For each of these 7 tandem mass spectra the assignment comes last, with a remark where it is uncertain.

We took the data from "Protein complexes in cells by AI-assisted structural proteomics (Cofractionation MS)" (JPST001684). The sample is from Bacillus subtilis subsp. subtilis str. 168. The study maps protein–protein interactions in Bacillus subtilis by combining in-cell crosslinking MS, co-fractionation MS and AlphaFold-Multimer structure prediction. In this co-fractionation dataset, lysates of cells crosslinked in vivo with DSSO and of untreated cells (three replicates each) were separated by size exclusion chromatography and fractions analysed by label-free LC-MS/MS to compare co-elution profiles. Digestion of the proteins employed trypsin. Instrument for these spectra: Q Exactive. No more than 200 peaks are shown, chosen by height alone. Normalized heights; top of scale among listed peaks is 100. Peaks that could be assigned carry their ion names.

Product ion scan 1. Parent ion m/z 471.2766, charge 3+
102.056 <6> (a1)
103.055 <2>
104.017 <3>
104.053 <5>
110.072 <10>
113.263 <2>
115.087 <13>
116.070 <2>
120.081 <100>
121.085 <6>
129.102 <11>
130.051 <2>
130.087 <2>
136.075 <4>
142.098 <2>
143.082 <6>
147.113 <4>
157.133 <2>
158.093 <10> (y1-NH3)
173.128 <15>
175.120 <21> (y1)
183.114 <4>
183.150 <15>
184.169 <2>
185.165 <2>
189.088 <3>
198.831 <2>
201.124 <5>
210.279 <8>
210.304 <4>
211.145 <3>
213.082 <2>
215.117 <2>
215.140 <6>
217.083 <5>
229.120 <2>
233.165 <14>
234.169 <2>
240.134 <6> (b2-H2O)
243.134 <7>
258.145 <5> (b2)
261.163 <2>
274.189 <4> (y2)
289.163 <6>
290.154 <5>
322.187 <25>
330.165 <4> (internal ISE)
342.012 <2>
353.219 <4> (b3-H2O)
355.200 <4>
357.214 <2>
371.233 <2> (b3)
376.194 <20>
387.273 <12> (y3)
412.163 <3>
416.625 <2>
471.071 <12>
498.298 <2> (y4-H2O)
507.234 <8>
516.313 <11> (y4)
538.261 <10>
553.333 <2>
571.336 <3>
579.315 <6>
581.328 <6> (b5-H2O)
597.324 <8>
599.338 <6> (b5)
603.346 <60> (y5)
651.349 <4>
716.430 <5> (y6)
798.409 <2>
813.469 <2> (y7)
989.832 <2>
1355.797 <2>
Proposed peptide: EKIEVPISEIVR
P(correct): 0.99
Molecular formula: C63H110N16O20 | Mass error: -0.2 ppm | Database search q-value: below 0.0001 | Protein match: Resolvase homolog YneB (yneB, Q45057)

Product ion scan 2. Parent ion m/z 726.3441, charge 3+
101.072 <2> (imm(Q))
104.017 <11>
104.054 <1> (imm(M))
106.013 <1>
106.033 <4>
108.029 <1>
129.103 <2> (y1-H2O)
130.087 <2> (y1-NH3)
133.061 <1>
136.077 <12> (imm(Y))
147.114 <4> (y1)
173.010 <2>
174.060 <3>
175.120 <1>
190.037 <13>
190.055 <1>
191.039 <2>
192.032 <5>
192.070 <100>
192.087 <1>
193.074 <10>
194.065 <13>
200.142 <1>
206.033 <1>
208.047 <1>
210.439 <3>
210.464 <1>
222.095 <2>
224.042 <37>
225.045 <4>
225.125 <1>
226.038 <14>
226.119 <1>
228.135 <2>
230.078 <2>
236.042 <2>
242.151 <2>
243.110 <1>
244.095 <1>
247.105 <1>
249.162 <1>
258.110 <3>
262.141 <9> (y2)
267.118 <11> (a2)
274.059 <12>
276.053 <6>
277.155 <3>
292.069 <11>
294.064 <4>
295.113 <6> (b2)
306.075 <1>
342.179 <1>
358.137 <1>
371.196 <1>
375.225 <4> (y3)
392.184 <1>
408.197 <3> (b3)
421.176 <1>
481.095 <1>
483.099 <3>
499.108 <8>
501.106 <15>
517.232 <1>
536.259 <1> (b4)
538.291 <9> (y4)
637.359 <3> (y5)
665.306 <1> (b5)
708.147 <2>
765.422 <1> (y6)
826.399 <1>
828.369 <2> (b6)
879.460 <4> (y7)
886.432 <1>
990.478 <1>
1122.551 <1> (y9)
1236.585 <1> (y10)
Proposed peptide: MYLQEYINDQNQVYLDK
P(correct): 0.99
Molecular formula: C97H145N23O32S | Mass error: -1.9 ppm | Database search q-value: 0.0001 | Protein match: Poly(glycerol-phosphate) alpha-glucosyltransferase (tagE, P13484)

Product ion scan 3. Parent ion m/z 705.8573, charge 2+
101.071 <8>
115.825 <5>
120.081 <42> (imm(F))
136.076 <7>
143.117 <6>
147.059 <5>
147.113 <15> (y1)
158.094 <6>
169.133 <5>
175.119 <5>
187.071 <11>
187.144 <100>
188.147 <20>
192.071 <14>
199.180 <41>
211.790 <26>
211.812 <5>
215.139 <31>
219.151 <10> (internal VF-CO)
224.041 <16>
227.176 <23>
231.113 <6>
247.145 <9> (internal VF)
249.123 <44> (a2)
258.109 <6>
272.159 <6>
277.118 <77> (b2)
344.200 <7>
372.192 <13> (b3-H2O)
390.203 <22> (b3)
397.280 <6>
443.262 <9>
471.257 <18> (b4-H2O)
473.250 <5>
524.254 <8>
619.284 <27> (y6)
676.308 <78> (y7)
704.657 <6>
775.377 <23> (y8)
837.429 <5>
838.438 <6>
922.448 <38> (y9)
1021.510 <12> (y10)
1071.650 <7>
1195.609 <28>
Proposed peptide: EFIVFVGPSGC[+71.0371]GK
P(correct): 0.90
Protein match: Oligosaccharides import ATP-binding protein MsmX (msmX, P94360)

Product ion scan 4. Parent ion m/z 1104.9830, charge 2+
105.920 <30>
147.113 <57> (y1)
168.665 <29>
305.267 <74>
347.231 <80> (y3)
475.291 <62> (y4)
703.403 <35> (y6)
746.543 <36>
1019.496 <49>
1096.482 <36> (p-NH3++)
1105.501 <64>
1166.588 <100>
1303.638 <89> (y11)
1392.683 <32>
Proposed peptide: DNNNFDWHFSNDLDQSLK
P(correct): 0.90
Molecular formula: C96H133N27O34 | Mass error: +0.3 ppm | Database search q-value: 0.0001 | Protein match: Uncharacterized protein YhgE (yhgE, P32399)

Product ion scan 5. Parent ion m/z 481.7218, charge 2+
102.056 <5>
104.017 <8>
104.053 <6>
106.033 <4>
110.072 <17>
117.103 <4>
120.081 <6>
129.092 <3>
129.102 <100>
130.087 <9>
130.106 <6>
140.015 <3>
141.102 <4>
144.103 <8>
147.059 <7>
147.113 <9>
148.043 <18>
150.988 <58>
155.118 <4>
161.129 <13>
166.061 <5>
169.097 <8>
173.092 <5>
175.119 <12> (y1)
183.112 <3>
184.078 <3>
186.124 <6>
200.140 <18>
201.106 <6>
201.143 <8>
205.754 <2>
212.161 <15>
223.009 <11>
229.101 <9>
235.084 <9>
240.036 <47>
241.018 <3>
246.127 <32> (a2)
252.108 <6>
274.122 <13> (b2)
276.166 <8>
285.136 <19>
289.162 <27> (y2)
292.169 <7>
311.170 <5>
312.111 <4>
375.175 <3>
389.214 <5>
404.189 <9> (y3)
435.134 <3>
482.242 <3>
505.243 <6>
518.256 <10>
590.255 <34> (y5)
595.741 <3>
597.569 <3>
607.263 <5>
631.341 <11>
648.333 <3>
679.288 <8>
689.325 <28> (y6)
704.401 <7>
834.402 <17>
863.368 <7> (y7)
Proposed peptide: VC[+71.0371]VADDNR
P(correct): 0.90
Protein match: Stage 0 sporulation protein A (spo0A, P06534)

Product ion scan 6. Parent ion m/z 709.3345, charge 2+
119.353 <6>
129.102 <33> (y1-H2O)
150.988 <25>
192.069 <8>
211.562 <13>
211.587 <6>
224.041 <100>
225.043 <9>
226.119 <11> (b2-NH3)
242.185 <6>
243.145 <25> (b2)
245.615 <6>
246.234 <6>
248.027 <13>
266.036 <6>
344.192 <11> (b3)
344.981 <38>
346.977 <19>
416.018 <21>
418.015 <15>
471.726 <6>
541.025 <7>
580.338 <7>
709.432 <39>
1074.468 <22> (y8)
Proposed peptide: NKTPC[+71.0371]TYC[+71.0371]AFK
P(correct): 0.60

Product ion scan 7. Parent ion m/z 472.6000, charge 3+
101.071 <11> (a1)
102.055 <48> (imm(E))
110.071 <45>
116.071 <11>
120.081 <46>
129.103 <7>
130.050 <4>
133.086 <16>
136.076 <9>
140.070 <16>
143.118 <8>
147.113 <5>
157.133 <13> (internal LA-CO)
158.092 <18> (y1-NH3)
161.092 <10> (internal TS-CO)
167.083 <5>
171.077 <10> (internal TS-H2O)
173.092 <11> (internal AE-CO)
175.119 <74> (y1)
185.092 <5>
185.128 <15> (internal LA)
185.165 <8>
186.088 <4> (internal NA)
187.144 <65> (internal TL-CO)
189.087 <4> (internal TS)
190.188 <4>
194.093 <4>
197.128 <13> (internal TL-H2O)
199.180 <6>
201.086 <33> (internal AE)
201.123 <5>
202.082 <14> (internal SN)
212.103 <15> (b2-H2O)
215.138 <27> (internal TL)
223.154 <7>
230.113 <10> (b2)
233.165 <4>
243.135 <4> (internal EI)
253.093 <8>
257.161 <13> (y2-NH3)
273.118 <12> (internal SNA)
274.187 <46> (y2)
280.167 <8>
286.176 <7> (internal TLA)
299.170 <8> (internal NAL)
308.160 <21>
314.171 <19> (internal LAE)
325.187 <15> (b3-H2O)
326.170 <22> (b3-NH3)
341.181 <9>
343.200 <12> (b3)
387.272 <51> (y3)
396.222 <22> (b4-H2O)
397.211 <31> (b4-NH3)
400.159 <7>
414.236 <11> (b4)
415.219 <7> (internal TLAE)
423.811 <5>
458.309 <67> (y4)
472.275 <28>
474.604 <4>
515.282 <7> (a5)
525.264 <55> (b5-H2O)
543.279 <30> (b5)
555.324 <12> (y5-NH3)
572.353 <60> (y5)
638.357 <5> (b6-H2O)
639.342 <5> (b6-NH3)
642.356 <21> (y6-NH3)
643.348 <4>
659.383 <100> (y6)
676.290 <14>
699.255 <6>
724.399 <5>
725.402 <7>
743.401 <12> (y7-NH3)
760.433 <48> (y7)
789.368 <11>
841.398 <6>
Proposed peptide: QTLAEITSNALVR
P(correct): 0.99
Molecular formula: C60H106N18O21 | Mass error: +0.1 ppm | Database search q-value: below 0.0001 | Protein match: UDP-N-acetylglucosamine 2-epimerase (mnaA, P39131)